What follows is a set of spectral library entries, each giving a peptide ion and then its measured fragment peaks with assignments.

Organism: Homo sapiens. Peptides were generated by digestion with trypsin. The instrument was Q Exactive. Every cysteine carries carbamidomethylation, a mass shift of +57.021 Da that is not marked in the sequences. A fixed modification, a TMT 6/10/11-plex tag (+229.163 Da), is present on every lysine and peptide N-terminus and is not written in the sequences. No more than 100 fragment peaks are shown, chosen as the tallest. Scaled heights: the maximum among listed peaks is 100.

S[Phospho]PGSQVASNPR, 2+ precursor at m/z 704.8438
110.071 / 4
112.086 / 11 (R-NH3 immonium)
114.706 / 3
115.086 / 8
133.678 / 3
140.081 / 12
158.092 / 8 (y1-NH3)
172.651 / 3
175.118 / 19 (y1)
175.156 / 26
176.159 / 45
177.623 / 3
188.159 / 20
193.097 / 12
198.511 / 3
207.077 / 3
212.139 / 4
221.092 / 5
230.170 / 74 (tag ion)
248.180 / 9
254.160 / 4 (y2-H2O)
255.144 / 39 (y2-NH3)
271.196 / 8
272.171 / 31 (y2)
273.211 / 4
273.921 / 3
277.258 / 3
279.116 / 4
289.207 / 18
299.191 / 78
317.201 / 33
327.311 / 3
331.217 / 4
335.134 / 5
352.160 / 6
369.188 / 11 (y3-NH3)
370.172 / 8 (int PGSQ)
386.214 / 4 (y3)
397.168 / 31 (b1)
402.257 / 6
422.168 / 5
441.244 / 4
469.240 / 6 (int PGSQV)
473.246 / 10 (y4)
475.194 / 4
481.205 / 4
493.204 / 5
497.757 / 4 (y10-H2O++)
501.290 / 4
544.285 / 20 (y5)
544.319 / 3
551.244 / 4 (b3)
558.305 / 4
575.315 / 4
592.274 / 10
609.299 / 4
620.260 / 5 (b4-H2O)
623.842 / 9
627.310 / 4
643.352 / 12 (y6)
646.852 / 6
655.851 / 32 (prec-H3PO4++)
656.709 / 3
663.312 / 3
664.858 / 100
668.354 / 7 (b5-H3PO4)
686.366 / 10
726.403 / 6
748.322 / 4 (b5-H2O)
767.421 / 5 (b6-H3PO4)
771.410 / 7 (y7)
785.436 / 7
856.472 / 5
858.444 / 13 (y8)
915.461 / 16 (y9)
925.496 / 4 (b8-H3PO4)
994.509 / 15 (y10-H2O)
1012.514 / 95 (y10)
1039.533 / 6 (b9-H3PO4)
1057.545 / 8
1081.537 / 9
1099.547 / 8
1118.536 / 5
1123.552 / 5
1134.577 / 4
1135.547 / 37
1152.577 / 13
1153.570 / 23
1170.583 / 14
1171.581 / 25
Posterior probability: 99%